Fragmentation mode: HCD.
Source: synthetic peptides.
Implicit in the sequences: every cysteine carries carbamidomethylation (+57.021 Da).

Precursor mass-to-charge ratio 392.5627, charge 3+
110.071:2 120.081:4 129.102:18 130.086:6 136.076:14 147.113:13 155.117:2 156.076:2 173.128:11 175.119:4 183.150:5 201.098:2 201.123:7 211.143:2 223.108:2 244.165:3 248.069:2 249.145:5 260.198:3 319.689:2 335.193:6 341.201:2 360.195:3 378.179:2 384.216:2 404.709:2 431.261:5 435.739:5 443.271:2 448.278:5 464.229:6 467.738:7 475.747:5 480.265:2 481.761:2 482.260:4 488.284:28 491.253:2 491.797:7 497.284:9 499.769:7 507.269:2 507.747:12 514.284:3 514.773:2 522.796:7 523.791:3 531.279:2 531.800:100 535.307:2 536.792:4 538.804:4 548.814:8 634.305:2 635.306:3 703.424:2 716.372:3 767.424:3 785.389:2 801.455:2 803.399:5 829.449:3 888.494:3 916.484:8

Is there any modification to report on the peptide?
Modifications to report: none.

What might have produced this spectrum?
1) LSNGRLSTSLK, 99%

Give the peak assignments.
129.102 y1-H2O, 130.086 y1-NH3, 147.113 y1, 173.128 a2, 201.123 b2, 260.198 y2, 431.261 y8++, 448.278 y4, 488.284 y9++, 522.796 y10-H2O++, 531.800 y10++, 535.307 y5, 801.455 a8, 829.449 b8, 888.494 a9, 916.484 b9

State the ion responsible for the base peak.
Peak at m/z 531.800, assigned y10++: the last 10 residues (SNGRLSTSLK), charge 2+.

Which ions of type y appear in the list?
y1, y2, y4, y5, y8, y9 and y10.

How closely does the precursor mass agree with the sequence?
Calculation gives m/z 392.5629, hence an error of -0.6 ppm.

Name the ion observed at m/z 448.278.
What appears at m/z 448.278 is y4, namely the last 4 residues (TSLK), charge 1+.